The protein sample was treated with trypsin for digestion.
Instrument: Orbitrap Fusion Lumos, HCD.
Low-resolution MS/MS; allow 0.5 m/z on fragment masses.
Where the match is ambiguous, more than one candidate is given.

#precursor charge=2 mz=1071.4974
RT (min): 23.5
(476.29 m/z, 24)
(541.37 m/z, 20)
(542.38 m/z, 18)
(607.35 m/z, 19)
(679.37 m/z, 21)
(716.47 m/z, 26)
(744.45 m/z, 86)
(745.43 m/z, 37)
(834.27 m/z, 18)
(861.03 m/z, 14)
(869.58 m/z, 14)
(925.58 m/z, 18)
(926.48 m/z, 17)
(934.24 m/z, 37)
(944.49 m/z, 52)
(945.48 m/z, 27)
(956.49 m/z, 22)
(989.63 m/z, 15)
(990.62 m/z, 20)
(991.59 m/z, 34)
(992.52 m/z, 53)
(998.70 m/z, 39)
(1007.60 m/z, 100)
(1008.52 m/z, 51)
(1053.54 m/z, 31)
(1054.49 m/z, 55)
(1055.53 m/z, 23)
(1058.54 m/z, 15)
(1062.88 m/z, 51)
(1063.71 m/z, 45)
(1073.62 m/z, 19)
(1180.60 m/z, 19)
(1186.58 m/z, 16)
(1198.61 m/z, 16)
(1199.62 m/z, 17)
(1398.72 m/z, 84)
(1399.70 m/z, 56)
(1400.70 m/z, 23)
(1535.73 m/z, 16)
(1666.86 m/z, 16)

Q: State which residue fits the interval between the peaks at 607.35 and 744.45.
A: Difference 137.10, in line with histidine (H) (residue mass 137.06).

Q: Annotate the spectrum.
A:
476.29 y4
944.49 y9
1058.54 y10
1186.58 y11
1398.72 y13
1535.73 y14
1007.60 y18²⁺
607.35 b5
744.45 b6
956.49 b8
1198.61 b10
1666.86 b15
869.58 b16²⁺
934.24 b17²⁺
1180.60 b10-H2O
716.47 a6
998.70 b18²⁺ or y18-H2O²⁺
1062.88 precursor-H2O²⁺
745.43 b6 iso1
945.48 y9 iso1
1399.70 y13 iso1

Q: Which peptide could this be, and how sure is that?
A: KAMEFHPDKNPGNAEAEEK (confidence 99%)

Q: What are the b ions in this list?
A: b5, b6, b8, b10, b15, b16 and b17.

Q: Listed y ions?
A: y4, y9, y10, y11, y13, y14 and y18.

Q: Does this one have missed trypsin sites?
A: Count: 2. Location: after K1 and K9.